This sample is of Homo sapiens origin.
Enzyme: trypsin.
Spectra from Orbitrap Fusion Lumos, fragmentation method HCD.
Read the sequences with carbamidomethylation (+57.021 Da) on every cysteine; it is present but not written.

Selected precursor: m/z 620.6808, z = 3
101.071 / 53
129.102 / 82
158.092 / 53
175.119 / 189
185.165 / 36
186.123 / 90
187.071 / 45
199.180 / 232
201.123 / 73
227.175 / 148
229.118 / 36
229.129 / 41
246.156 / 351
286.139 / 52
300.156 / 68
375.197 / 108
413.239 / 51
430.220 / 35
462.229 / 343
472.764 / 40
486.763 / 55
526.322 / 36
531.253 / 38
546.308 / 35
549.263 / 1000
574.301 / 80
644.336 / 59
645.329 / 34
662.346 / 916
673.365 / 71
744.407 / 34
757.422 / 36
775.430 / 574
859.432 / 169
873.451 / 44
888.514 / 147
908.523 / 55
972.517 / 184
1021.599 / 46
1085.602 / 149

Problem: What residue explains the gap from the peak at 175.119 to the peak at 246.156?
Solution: The difference is 71.037, which corresponds to alanine (A), residue mass 71.037.

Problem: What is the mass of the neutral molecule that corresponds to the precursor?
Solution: 1859.021 Da. Working: subtract the proton mass 1.00728 from the m/z, then multiply by 3.

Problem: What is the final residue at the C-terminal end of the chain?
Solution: Arginine (R)

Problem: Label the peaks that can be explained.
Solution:
  175.119 y1 +R
  246.156 y2 +A
  375.197 y3 +E
  462.229 y4 +S
  549.263 y5 +S
  662.346 y6 +L
  775.430 y7 +L
  888.514 y8 +L
  186.123 b2 +GK
  574.301 b5 +M[+15.9949]QL
  673.365 b6 +V
  744.407 b7 +A
  859.432 b8 +D
  430.220 b8++
  972.517 b9 +L
  486.763 b9++
  1085.602 b10 +L
  158.092 y1-NH3
  229.129 y2-NH3
  531.253 y5-H2O
  644.336 y6-H2O
  757.422 y7-H2O
  908.523 b9-CH4SO
  1021.599 b10-CH4SO
  546.308 a5
  187.071 int AD
  199.180 int LL-CO
  201.123 int LS
  227.175 int LL
  229.118 int DL
  286.139 int VAD
  300.156 int ADL
  413.239 int ADLL
  101.071 imm. Q

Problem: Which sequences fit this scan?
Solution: GKM[+15.9949]QLVADLLLLSSEAR
Match probability: 0.99
Competing matches: none